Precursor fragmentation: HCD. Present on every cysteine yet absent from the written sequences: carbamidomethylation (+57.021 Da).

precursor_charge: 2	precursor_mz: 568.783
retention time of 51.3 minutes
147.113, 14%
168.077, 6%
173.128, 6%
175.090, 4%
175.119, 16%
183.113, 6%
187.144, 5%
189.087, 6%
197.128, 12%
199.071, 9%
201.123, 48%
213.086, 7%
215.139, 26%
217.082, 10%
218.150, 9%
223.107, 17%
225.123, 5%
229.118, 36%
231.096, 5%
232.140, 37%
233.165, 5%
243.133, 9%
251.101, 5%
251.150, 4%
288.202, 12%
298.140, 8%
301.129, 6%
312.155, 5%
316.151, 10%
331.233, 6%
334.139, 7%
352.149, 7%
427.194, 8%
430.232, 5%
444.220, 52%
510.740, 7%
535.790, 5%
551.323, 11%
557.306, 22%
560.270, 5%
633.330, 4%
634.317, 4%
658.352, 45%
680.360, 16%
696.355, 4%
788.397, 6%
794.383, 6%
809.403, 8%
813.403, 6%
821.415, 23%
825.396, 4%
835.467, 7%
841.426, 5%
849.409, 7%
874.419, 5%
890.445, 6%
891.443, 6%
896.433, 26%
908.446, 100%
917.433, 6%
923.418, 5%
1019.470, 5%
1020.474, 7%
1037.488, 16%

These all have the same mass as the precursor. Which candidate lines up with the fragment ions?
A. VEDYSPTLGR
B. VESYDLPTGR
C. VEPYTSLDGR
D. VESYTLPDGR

Answer D: VESYTLPDGR. Looking at matched b and y ions, we get 5 for A, 8 for B, 5 for C and 10 for D.

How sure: confident, 99%
Assigned peaks:
175.12 → y1
187.14 → int. TL-CO
189.09 → int. ES-CO
197.13 → int. TL-H2O
199.07 → int. ES-H2O
201.12 → a2
213.09 → int. PD
215.14 → int. TL
217.08 → int. ES
223.11 → int. SY-CO
229.12 → b2
232.14 → y2
251.10 → int. SY
298.14 → b3-H2O
316.15 → b3
334.14 → int. SYT-H2O
352.15 → int. SYT
427.19 → y4-NH3
444.22 → y4
510.74 → y9-NH3(2+)
557.31 → y5
560.27 → p-NH3(2+)
658.35 → y6
821.42 → y7
908.45 → y8
1019.47 → y9-H2O
1037.49 → y9